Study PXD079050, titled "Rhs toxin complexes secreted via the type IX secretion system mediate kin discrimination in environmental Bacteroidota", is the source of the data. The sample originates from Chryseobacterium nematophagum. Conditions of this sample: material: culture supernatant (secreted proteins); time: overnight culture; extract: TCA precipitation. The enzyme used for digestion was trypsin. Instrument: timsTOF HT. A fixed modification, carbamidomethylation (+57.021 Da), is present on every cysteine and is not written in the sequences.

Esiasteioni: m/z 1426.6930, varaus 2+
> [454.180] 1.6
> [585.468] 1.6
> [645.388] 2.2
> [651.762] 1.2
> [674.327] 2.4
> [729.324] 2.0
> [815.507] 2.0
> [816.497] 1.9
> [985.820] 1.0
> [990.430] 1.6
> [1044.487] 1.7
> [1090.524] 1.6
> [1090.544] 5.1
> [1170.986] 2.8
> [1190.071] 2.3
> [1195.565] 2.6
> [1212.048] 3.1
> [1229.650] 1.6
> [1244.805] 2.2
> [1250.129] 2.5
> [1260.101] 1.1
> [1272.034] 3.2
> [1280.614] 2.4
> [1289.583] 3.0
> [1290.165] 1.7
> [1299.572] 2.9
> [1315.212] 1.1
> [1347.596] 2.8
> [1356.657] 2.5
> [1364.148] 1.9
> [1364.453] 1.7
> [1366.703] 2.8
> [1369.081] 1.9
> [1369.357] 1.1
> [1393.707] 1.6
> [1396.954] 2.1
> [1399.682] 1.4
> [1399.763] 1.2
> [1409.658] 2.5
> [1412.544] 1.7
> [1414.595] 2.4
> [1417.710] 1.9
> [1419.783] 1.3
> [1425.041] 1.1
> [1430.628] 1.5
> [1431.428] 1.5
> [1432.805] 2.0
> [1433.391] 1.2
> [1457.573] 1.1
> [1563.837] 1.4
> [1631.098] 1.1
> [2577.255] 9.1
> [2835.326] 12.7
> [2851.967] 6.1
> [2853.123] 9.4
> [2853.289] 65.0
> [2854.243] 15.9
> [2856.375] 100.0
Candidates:
* FQPSVDCGINGNGSGFREDAVTVLNAK [0.60]
Labelled peaks: 645.39 y(6); 815.51 y(8); 1419.78 y(13); 1563.84 y(15); 2577.26 y(25); 674.33 b(6); 1289.58 b(12); 1280.61 y(25)-NH3 2+; 1195.57 b(23)-H2O 2+; 1417.71 precursor-H2O 2+